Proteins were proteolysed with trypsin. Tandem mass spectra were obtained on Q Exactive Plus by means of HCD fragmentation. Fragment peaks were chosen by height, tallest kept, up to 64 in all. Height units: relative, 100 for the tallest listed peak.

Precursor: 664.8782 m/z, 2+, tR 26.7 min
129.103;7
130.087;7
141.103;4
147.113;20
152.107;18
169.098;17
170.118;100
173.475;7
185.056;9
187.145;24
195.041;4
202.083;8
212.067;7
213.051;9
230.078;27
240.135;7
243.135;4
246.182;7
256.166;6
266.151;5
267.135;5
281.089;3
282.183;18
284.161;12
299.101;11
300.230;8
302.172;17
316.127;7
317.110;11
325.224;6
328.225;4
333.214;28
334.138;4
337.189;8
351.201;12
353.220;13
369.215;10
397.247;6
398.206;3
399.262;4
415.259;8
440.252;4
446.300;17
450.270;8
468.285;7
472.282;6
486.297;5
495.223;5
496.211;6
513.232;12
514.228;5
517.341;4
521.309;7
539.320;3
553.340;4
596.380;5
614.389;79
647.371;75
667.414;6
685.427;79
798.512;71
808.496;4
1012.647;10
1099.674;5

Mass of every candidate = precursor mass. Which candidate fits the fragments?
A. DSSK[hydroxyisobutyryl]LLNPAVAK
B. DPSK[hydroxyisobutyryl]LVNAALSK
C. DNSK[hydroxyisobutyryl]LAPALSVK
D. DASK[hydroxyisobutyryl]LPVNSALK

C. Count of matched b and y ions: 1 for A, 2 for B, 12 for C and 1 for D.

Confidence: 90%
Peak annotations: {"y7": 685.427, "y6": 614.389, "y8": 798.512, "y3": 333.214, "b2": 230.078, "y1": 147.113, "LAP internal": 282.183, "SK[hydroxyisobutyryl] internal": 302.172, "y4": 446.300, "AP internal": 169.098, "LAPA internal": 353.220, "b4-H2O": 513.232, "SK[hydroxyisobutyryl]-H2O internal": 284.161, "b3": 317.110, "b3-H2O": 299.101, "PALS internal": 369.215, "y9": 1012.647, "b2-NH3": 213.051, "SK[hydroxyisobutyryl]L internal": 415.259, "a2": 202.083, "K[hydroxyisobutyryl]L-CO internal": 300.230, "y1-H2O": 129.103, "b2-H2O": 212.067, "y1-NH3": 130.087, "APA internal": 240.135, "PALSV internal": 468.285, "y2": 246.182, "y7-H2O": 667.414, "SK[hydroxyisobutyryl]L-H2O internal": 397.247, "y6-H2O": 596.380, "SK[hydroxyisobutyryl]LA internal": 486.297, "y10": 1099.674, "y5": 517.341, "K[hydroxyisobutyryl]L internal": 328.225, "AP-CO internal": 141.103, "K[hydroxyisobutyryl]LA internal": 399.262}